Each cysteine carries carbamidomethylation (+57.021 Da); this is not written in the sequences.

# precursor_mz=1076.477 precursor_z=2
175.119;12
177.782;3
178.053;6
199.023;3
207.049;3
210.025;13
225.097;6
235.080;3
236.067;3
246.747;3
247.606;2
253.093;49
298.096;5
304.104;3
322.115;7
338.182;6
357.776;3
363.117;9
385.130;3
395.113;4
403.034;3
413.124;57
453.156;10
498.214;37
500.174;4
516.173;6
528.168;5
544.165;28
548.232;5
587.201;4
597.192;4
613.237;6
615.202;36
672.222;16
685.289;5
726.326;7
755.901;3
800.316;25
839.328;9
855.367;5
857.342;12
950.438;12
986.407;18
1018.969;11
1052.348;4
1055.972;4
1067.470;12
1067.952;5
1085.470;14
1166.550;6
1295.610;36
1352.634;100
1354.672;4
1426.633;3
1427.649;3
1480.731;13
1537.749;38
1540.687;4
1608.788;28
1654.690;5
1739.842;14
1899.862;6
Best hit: DHCMAGKGPIVMELDCYR (secure)
Modifications: only the fixed ones; Formula: C89H142N26O28S4; Intensity explained: 86%; Bond coverage: 16 of 17; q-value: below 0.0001; Protein match: pyruvate dehydrogenase (acetyl-transferring) (LtaPh_1813400, A0A640KF87); Residues: 262-279
Assigned peaks:
175.119;12 [y1+]
177.782;3 [unassigned]
178.053;6 [unassigned]
199.023;3 [unassigned]
207.049;3 [unassigned]
210.025;13 [unassigned]
225.097;6 [a2+]
235.080;3 [b2-H2O+]
236.067;3 [unassigned]
246.747;3 [unassigned]
247.606;2 [unassigned]
253.093;49 [b2+]
298.096;5 [int. HC]
304.104;3 [unassigned]
322.115;7 [unassigned]
338.182;6 [y2+]
357.776;3 [unassigned]
363.117;9 [int. CMA]
385.130;3 [a3+]
395.113;4 [b3-H2O+]
403.034;3 [unassigned]
413.124;57 [b3+]
453.156;10 [unassigned]
498.214;37 [y3+]
500.174;4 [int. HCMA]
516.173;6 [a4+]
528.168;5 [unassigned]
544.165;28 [b4+]
548.232;5 [unassigned]
587.201;4 [unassigned]
597.192;4 [b5-H2O+]
613.237;6 [y4+]
615.202;36 [b5+]
672.222;16 [b6+]
685.289;5 [unassigned]
726.326;7 [y5+]
755.901;3 [unassigned]
800.316;25 [b7+]
839.328;9 [b8-H2O+]
855.367;5 [y6+]
857.342;12 [b8+]
950.438;12 [y16++]
986.407;18 [y7+]
1018.969;11 [y17++]
1052.348;4 [unassigned]
1055.972;4 [unassigned]
1067.470;12 [b10+]
1067.952;5 [precursor-NH3++]
1085.470;14 [y8+]
1166.550;6 [b11+]
1295.610;36 [y10+]
1352.634;100 [y11+]
1354.672;4 [unassigned]
1426.633;3 [b13+]
1427.649;3 [unassigned]
1480.731;13 [y12+]
1537.749;38 [y13+]
1540.687;4 [unassigned]
1608.788;28 [y14+]
1654.690;5 [unassigned]
1739.842;14 [y15+]
1899.862;6 [y16+]

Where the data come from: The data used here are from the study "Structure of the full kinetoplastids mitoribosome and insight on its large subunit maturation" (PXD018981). Species listed for the study: Leishmania tarentolae and Trypanosoma cruzi cruzi. Enzyme used for proteolysis: trypsin. Measurements were performed with Q Exactive as the instrument.